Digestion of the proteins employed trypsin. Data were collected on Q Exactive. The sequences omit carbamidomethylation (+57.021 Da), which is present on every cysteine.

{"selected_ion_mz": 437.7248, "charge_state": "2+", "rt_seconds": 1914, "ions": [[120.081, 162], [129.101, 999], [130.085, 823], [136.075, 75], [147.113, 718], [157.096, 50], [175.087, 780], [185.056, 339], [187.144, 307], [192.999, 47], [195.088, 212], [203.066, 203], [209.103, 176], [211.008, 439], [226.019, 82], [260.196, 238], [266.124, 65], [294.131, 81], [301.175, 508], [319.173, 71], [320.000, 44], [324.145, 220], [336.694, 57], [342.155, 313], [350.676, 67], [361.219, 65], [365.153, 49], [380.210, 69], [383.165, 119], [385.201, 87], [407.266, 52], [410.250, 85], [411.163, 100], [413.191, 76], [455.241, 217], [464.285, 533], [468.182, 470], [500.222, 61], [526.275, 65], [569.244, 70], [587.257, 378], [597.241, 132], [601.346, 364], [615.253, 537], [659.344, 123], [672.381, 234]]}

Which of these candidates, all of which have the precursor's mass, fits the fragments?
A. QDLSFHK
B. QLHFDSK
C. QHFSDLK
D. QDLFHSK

Option C, QHFSDLK.

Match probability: 98%
Ion assignments: immonium F at 120.081, y1-H2O at 129.101, y1-NH3 at 130.085, y1 at 147.113, y2 at 260.196, b2 at 266.124, a3 at 385.201, b3 at 413.191, b4 at 500.222, a5 at 587.257, b5-H2O at 597.241, b5 at 615.253